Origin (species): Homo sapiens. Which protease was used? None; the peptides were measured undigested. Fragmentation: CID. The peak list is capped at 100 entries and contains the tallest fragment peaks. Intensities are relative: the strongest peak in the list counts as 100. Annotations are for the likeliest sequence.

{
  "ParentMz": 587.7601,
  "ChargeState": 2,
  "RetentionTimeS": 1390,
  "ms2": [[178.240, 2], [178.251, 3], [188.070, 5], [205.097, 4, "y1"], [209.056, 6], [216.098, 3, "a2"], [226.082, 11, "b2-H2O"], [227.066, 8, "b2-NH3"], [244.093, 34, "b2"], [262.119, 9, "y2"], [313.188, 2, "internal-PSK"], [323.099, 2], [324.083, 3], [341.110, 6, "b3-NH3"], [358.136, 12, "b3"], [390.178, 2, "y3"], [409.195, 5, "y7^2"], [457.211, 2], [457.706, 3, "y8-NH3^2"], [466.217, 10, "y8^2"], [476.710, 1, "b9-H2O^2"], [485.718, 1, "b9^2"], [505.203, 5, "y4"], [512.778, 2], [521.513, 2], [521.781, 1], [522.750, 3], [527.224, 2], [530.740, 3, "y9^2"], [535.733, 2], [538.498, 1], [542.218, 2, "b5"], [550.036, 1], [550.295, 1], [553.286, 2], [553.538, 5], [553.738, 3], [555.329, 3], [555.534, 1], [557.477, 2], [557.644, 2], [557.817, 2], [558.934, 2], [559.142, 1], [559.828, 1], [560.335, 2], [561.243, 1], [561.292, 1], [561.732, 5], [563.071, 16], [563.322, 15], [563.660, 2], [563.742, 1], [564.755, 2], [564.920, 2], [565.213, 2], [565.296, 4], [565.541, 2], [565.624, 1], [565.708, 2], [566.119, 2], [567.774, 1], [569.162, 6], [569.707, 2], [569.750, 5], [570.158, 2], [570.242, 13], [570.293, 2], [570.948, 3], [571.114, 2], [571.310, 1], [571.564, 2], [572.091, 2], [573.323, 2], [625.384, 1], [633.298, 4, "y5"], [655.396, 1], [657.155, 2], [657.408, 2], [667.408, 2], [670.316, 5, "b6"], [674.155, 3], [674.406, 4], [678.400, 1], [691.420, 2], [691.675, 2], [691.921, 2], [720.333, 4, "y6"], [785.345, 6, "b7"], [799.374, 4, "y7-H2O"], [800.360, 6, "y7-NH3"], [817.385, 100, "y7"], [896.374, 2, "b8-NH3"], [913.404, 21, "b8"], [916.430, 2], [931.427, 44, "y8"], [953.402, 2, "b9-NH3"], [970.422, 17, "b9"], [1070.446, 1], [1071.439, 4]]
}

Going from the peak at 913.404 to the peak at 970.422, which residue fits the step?
The distance between the peaks is 57.018, which fits the residue mass of glycine (G), 57.021.

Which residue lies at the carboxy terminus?
W (tryptophan).

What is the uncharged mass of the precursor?
The expression (m/z − 1.00728) × 2 evaluates to 1173.506 Da.

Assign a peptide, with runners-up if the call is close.
NENPSKDQGW
Probability correct: 99%

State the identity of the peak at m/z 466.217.
m/z 466.217 corresponds to y8^2, i.e. the last 8 residues (NPSKDQGW), charge 2+.